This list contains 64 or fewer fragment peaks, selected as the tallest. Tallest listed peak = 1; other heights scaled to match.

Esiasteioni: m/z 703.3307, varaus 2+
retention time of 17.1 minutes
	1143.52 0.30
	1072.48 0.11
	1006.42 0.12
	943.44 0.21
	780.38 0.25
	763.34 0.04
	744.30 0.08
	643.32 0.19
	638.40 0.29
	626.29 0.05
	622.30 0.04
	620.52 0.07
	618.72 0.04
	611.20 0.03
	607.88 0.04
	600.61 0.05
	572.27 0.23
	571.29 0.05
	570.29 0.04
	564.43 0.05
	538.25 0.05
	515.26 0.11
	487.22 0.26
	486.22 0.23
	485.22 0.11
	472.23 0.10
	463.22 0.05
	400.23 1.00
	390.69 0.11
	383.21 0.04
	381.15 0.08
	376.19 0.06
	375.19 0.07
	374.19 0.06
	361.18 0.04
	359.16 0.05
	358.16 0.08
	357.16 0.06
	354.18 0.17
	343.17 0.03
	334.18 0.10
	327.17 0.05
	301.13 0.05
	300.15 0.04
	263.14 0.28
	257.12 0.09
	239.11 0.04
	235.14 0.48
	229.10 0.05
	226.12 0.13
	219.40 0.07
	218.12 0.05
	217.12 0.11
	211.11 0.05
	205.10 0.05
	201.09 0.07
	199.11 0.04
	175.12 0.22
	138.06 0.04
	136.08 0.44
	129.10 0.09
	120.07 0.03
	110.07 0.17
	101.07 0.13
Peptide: YVAEYHQDPQR [0.99]
Modified residues: none; Chemical formula: C62H88N18O20; Precursor error: +3.3 ppm; Bonds covered: 8 of 10; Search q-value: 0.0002; Observed mass: 1404.647 Da; Order taken from the database: Y1-V2, P9-Q10
Assignments:
m/z 175.12: y1+ +R
m/z 400.23: y3+ +PQ
m/z 515.26: y4+ +D
m/z 643.32: y5+ +Q
m/z 780.38: y6+ +H
m/z 390.69: y6++
m/z 943.44: y7+ +Y
m/z 472.23: y7++
m/z 1072.48: y8+ +E
m/z 1143.52: y9+ +A
m/z 572.27: y9++
m/z 263.14: b2+ +YV
m/z 334.18: b3+ +A
m/z 463.22: b4+ +E
m/z 626.29: b5+ +Y
m/z 763.34: b6+ +H
m/z 1006.42: b8+ +QD
m/z 383.21: y3-NH3+
m/z 235.14: a2+
m/z 201.09: internal AE
m/z 226.12: internal PQ
m/z 300.15: internal VAE
m/z 301.13: internal YH
m/z 101.07: imm(Q)
m/z 110.07: imm(H)
m/z 136.08: imm(Y)

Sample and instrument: Protein cleavage by trypsin. Note that the instrument was Q Exactive.